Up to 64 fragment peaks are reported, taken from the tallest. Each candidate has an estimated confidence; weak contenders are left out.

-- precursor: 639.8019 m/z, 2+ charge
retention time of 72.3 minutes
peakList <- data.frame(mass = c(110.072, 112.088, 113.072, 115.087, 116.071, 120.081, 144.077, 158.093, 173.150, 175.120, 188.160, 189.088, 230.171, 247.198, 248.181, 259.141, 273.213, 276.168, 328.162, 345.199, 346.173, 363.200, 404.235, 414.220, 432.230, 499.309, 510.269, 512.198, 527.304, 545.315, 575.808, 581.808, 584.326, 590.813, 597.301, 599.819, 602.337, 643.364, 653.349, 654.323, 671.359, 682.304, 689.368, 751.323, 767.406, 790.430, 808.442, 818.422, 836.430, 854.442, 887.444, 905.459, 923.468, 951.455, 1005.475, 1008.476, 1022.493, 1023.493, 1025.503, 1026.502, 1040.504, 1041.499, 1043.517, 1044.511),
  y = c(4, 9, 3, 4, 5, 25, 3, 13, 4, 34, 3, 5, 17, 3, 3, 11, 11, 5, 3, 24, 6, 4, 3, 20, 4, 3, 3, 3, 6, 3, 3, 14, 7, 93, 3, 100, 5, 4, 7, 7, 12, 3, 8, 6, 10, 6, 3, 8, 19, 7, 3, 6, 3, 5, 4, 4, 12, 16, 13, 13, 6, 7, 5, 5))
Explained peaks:
- precursor-H3PO4²⁺, 590.81
- y1, 175.12
- F immonium, 120.08
- b1, 345.20
- b2-H3PO4, 414.22
- y8-H3PO4, 836.43
- intact tag, 230.17
- y1-NH3, 158.09
- b5-H3PO4, 671.36
- y2-NH3, 259.14
- y7, 767.41
- R-NH3 immonium, 112.09
- b6-H3PO4, 818.42
- y6, 654.32
- b4-H3PO4, 584.33
- b5-H2O, 751.32
- b3-H3PO4, 527.30
- y3-NH3, 346.17
- b7-H3PO4, 905.46
- internal ST, 189.09
- y2, 276.17
- y3, 363.20
- y4, 510.27
- y5, 597.30
- b4, 682.30
- b2, 512.20
Best hit: [TMT6plex]-DS[Phospho]LGSFSTR (very high, 99%)
Formula: C48[13C]4H85N13[15N]O21P; Calculated mass: 1277.5856 Da; Explained intensity: 54%; Bonds covered: 8 of 8; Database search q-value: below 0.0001; Protein match: 182 kDa tankyrase-1-binding protein (Tnks1bp1, P58871); Location: 865-873; Precursor neutral mass: 1277.589 Da

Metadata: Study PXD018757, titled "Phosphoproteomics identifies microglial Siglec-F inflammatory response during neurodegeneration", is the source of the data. The sample was taken from Mus musculus. Recorded for this sample: method: TMT labelled, phosphopeptide enrichment, LC-MS/MS. Peptides were generated by digestion with trypsin. The experiment used HCD for fragmentation.